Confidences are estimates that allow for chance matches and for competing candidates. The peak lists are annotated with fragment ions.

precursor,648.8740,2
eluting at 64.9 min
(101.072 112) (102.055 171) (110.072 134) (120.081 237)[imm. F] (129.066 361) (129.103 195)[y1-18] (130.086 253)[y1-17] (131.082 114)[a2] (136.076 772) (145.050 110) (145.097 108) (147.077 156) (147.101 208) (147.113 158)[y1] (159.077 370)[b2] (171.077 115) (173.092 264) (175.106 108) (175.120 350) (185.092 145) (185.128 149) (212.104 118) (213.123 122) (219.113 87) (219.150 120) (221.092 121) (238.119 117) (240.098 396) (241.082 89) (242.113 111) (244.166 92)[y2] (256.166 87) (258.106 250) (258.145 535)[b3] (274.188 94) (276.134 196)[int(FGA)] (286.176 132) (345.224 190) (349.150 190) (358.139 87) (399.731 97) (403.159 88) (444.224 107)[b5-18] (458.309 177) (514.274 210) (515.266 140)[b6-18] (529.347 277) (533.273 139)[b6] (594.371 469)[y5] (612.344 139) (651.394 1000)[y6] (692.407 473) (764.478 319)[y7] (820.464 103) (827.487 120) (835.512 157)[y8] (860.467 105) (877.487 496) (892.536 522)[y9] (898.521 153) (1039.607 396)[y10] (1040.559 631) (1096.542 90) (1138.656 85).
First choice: SAVFGAIGPPRPK
Confidence in the match: 99%
Modified residues: none; Theoretical neutral mass: 1295.7350 Da; Intensity explained: 38%; Measured neutral mass: 1295.733 Da; Order not shown by the fragments: S1-A2, P9-R11
Likely interfering peptide: EQYGQYALAVR (2+, m/z 649.33): y1 175.12, y2 274.19, y3 345.22, y4 458.31, y5 529.35, y6 692.41, y7 820.46, y8 877.49, y9 1040.56

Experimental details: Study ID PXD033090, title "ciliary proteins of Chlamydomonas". Species of origin: Chlamydomonas reinhardtii. Sample details: strain: 21gr (CC-1690, mt+); genotype: wild type; material: cilia. Cleavage enzyme: trypsin. Fragmentation by HCD; spectra measured on Q Exactive HF.